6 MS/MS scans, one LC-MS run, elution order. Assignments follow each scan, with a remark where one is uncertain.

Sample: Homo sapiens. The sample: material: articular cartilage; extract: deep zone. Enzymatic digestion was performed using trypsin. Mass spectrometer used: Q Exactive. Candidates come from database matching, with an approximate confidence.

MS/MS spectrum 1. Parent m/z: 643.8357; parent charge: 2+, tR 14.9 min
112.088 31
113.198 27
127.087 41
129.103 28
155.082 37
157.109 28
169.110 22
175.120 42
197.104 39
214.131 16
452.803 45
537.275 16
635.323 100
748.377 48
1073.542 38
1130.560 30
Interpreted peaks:
m/z 175.120: y(1)+
m/z 1073.542: y(11)+
m/z 537.275: y(11)++
m/z 1130.560: y(12)+
m/z 214.131: b(2)+
m/z 748.377: b(8)+
m/z 157.109: y(1)-H2O+
m/z 197.104: b(2)-NH3+
m/z 635.323: prec-NH3++
m/z 127.087: int(GP-CO)
m/z 155.082: int(GP)
m/z 112.088: imm. R-NH3
Top candidate: RGPP(+15.99)GPP(+15.99)GPP(+15.99)GPR
Certainty: 25%

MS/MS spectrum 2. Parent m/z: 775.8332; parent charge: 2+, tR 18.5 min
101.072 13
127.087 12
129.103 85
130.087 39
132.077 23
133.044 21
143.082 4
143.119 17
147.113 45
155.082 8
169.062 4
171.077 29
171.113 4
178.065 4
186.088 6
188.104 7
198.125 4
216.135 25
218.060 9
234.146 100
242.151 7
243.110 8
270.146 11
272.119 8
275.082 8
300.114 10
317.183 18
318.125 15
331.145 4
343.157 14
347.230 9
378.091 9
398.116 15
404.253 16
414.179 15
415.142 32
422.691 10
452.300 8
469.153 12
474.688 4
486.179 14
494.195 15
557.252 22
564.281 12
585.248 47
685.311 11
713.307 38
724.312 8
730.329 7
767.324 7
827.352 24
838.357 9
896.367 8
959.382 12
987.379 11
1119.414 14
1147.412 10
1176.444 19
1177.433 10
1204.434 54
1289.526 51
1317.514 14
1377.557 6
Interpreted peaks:
m/z 147.113: y(1)+
m/z 234.146: y(2)+
m/z 347.230: y(3)+
m/z 404.253: y(4)+
m/z 564.281: y(5)+
m/z 724.312: y(6)+
m/z 838.357: y(7)+
m/z 300.114: b(2)+
m/z 415.142: b(3)+
m/z 486.179: b(4)+
m/z 585.248: b(5)+
m/z 713.307: b(6)+
m/z 827.352: b(7)+
m/z 414.179: b(7)++
m/z 987.379: b(8)+
m/z 494.195: b(8)++
m/z 1147.412: b(9)+
m/z 1204.434: b(10)+
m/z 1317.514: b(11)+
m/z 129.103: y(1)-H2O+
m/z 130.087: y(1)-NH3+
m/z 216.135: y(2)-H2O+
m/z 398.116: b(3)-NH3+
m/z 469.153: b(4)-NH3+
m/z 272.119: a(2)+
m/z 557.252: a(5)+
m/z 685.311: a(6)+
m/z 959.382: a(8)+
m/z 1119.414: a(9)+
m/z 1176.444: a(10)+
m/z 1289.526: a(11)+
m/z 767.324: prec-NH3++
m/z 143.119: int(AV-CO)
m/z 171.113: int(AV)
m/z 218.060: int(C(+57.02)G)
m/z 243.110: int(QN)
m/z 275.082: int(NC(+57.02))
m/z 331.145: int(C(+57.02)GI)
m/z 378.091: int(C(+57.02)C(+57.02)G)
m/z 101.072: imm. Q
m/z 133.044: imm. C(cam)
Top candidate: C(+39.99)RDAVQNC(+57.02)C(+57.02)GISK
Certainty: 75%

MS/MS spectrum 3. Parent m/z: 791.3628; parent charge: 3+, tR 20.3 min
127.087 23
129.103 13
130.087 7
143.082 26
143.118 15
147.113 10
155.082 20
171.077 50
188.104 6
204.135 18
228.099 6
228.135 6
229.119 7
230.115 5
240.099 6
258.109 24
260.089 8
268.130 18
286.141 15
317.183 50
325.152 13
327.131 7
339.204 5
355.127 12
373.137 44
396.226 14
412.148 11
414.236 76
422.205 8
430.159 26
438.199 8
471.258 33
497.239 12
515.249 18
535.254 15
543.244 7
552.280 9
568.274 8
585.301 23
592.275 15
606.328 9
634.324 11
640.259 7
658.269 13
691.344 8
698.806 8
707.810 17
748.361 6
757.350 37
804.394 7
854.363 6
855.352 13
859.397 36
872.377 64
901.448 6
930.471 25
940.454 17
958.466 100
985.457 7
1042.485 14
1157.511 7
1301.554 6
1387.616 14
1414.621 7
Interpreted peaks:
m/z 147.113: y(1)+
m/z 204.135: y(2)+
m/z 317.183: y(3)+
m/z 414.236: y(4)+
m/z 471.258: y(5)+
m/z 585.301: y(6)+
m/z 757.350: y(8)+
m/z 872.377: y(9)+
m/z 985.457: y(10)+
m/z 1042.485: y(11)+
m/z 1157.511: y(12)+
m/z 1301.554: y(14)+
m/z 1414.621: y(15)+
m/z 707.810: y(15)++
m/z 155.082: b(2)+
m/z 268.130: b(3)+
m/z 325.152: b(4)+
m/z 422.205: b(5)+
m/z 535.254: b(6)+
m/z 592.275: b(7)+
m/z 859.397: b(10)+
m/z 958.466: b(11)+
m/z 1387.616: b(16)+
m/z 129.103: y(1)-H2O+
m/z 130.087: y(1)-NH3+
m/z 396.226: y(4)-H2O+
m/z 568.274: y(6)-NH3+
m/z 854.363: y(9)-H2O+
m/z 855.352: y(9)-NH3+
m/z 698.806: y(15)-H2O++
m/z 940.454: b(11)-H2O+
m/z 127.087: a(2)+
m/z 930.471: a(11)+
m/z 143.082: int(P(+15.99)G-CO)
m/z 171.077: int(P(+15.99)G)
m/z 229.119: int(ID)
m/z 240.099: int(P(+15.99)GS-H2O)
m/z 258.109: int(P(+15.99)GS)
m/z 260.089: int(GSD)
m/z 286.141: int(DGI)
m/z 373.137: int(P(+15.99)GSD)
m/z 430.159: int(P(+15.99)GSDG)
m/z 438.199: int(P(+15.99)GPP(+15.99)G)
m/z 543.244: int(P(+15.99)GSDGI)
Top candidate: GPP(+15.99)GPP(+15.99)GPP(+15.99)GVP(+15.99)GSDGIDGDNGPP(+15.99)GK
Certainty: 60%

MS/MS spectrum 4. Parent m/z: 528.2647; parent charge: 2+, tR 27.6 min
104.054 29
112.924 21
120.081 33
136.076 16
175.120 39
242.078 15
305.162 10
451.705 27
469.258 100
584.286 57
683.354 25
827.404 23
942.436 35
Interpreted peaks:
m/z 175.120: y(1)+
m/z 469.258: y(3)+
m/z 584.286: y(4)+
m/z 683.354: y(5)+
m/z 827.404: y(7)+
m/z 942.436: y(8)+
m/z 305.162: y(2)-NH3+
m/z 120.081: imm. F
Top candidate: LDGSVN(+0.98)FFR
Certainty: 99%
Calculated monoisotopic mass: 1054.5084 Da
Share of listed intensity explained: 75%
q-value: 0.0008
Organism: Homo sapiens
Residues whose order the peaks leave open: G3-S4

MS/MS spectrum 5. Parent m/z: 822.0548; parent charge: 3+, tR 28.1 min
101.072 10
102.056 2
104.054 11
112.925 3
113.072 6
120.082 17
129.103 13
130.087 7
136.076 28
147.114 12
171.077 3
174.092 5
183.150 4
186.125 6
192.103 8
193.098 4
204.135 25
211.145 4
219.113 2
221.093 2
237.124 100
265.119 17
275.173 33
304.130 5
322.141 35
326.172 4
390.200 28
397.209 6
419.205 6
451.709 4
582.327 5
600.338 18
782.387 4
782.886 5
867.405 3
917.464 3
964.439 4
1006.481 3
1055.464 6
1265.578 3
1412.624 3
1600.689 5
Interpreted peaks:
m/z 147.114: y(1)+
m/z 204.135: y(2)+
m/z 275.173: y(3)+
m/z 390.200: y(4)+
m/z 600.338: y(6)+
m/z 917.464: y(9)+
m/z 782.387: y(14)++
m/z 1006.481: y(18)++
m/z 265.119: b(2)+
m/z 322.141: b(3)+
m/z 129.103: y(1)-H2O+
m/z 130.087: y(1)-NH3+
m/z 186.125: y(2)-H2O+
m/z 304.130: b(3)-H2O+
m/z 237.124: a(2)+
m/z 183.150: int(PL-CO)
m/z 193.098: int(YG-CO)
m/z 211.145: int(PL)
m/z 221.093: int(YG)
m/z 326.172: int(PLN(+0.98))
m/z 397.209: int(PLN(+0.98)A)
m/z 419.205: int(DFR)
m/z 102.056: imm. E
m/z 104.054: imm. M
m/z 120.082: imm. F
m/z 136.076: imm. Y
m/z 782.886: y(14)++ isotope
Top candidate: TYGMFSVDFRDEVTSEPLN(+0.98)AGK
Certainty: 90%
Calculated monoisotopic mass: 2463.1264 Da
Share of listed intensity explained: 85%
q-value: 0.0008
Organism: Homo sapiens
Residues whose order the peaks leave open: T1-Y2, F5-D8, F9-V13, T14-E16, P17-L18

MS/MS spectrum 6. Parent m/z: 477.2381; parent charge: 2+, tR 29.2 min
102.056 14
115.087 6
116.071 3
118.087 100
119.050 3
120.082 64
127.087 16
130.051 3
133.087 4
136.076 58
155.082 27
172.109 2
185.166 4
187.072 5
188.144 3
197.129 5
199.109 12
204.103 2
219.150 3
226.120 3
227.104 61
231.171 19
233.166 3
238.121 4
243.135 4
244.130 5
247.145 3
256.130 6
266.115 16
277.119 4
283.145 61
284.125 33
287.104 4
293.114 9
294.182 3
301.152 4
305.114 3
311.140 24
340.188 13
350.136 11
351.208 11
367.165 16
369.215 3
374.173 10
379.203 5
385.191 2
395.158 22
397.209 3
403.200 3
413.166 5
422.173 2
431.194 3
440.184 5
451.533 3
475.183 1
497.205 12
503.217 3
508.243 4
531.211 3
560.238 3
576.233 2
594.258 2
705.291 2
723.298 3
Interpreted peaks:
m/z 118.087: y(1)+
m/z 231.171: y(2)+
m/z 311.140: b(2)+
m/z 440.184: b(3)+
m/z 497.205: b(4)+
m/z 594.258: b(5)+
m/z 723.298: b(6)+
m/z 422.173: b(3)-H2O+
m/z 705.291: b(6)-H2O+
m/z 283.145: a(2)+
m/z 127.087: int(GP-CO)
m/z 155.082: int(GP)
m/z 187.072: int(EG)
m/z 199.109: int(PE-CO)
m/z 227.104: int(PE)
m/z 243.135: int(EL)
m/z 266.115: int(EGP-H2O)
m/z 284.125: int(EGP)
m/z 293.114: int(YE)
m/z 340.188: int(PEL)
m/z 350.136: int(YEG)
m/z 397.209: int(GPEL)
m/z 413.166: int(EGPE)
m/z 102.056: imm. E
m/z 120.082: imm. F
m/z 136.076: imm. Y
Top candidate: FYEGPELV
Certainty: 99%
Calculated monoisotopic mass: 952.4542 Da
Share of listed intensity explained: 77%
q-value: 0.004
Organism: Homo sapiens
Residues whose order the peaks leave open: F1-Y2